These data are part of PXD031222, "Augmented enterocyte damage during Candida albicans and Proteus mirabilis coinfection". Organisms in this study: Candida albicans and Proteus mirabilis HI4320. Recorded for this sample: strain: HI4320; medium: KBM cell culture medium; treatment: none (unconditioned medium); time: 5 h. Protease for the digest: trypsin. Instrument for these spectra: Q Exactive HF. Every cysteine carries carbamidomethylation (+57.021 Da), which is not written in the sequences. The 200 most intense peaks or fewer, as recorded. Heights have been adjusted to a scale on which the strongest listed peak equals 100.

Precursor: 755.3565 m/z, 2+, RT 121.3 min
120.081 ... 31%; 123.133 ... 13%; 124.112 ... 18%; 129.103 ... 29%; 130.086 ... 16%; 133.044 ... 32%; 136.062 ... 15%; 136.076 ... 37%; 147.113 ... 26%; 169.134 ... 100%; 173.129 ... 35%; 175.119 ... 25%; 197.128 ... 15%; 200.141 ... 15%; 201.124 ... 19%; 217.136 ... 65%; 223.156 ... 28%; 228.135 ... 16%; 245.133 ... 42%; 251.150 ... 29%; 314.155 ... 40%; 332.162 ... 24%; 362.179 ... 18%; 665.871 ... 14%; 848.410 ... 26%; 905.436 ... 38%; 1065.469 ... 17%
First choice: LMSLCGPFDDNIK
Confidence: 99%
PTMs: only the fixed ones
Elemental formula: C65H104N16O21S2
Calculated mass: 1508.7003 Da
Mass error: -1.3 ppm
Backbone bonds with an ion: 6 of 12
Measured neutral mass: 1508.698 Da
Order taken from the database: L1-M2, P7-I12
What each peak is:
| m/z | ion |
|---|---|
| 217.14 | a2 |
| 245.13 | b2 |
| 314.16 | b3-H2O |
| 905.44 | y8 |
| 173.13 | int. SL-CO |
| 133.04 | imm. C(cam) |
| 120.08 | imm. F |
| 129.10 | y1-H2O |
| 848.41 | y7 |
| 147.11 | y1 |
| 332.16 | b3 |
| 201.12 | int. SL |
| 1065.47 | y9 |
| 130.09 | y1-NH3 |
| 228.14 | int. NI |
| 200.14 | int. NI-CO |